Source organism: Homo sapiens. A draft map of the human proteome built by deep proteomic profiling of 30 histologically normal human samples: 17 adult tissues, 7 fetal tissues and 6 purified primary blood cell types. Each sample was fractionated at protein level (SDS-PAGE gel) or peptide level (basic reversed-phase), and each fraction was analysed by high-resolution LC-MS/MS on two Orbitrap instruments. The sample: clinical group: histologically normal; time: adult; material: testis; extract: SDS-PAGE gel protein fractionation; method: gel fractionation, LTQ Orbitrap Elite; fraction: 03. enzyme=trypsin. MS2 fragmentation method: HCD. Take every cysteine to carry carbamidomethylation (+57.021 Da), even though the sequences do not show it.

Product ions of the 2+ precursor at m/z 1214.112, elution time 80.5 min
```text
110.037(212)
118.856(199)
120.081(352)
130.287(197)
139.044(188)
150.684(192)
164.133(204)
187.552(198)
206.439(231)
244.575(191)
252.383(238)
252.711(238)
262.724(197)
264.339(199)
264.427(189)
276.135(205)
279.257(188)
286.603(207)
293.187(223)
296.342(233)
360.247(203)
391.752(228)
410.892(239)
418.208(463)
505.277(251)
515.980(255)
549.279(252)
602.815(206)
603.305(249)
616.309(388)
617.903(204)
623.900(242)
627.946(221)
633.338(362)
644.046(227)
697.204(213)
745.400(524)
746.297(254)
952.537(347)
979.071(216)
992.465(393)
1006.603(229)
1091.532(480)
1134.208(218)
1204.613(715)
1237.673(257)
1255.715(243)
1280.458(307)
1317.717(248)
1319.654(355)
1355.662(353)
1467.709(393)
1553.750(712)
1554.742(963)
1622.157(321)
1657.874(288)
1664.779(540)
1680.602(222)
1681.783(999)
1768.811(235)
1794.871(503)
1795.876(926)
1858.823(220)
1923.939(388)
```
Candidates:
  KSAAFQIQSFDIVCSPVWTSR (prob. 0.99)
Calculated monoisotopic mass: 2426.2053 Da | Matched intensity: 45% | Bonds covered: 10 of 20 | Taxon: Homo sapiens | Stretches of unproven order: K1-F5, S9-F10, C14-S15, P16-V17, W18-R21
Explained peaks:
ion	m/z
y4	549.28
y6	745.40
y8	992.47
y9	1091.53
y10	1204.61
y10^2+	602.82
y11	1319.65
y13	1553.75
y14	1681.78
y15	1794.87
b5	505.28
b6	633.34
b6-NH3	616.31
b11-H2O^2+	603.31
internal AAFQ	418.21
immonium F	120.08
y13 M+1	1554.74
y15 M+1	1795.88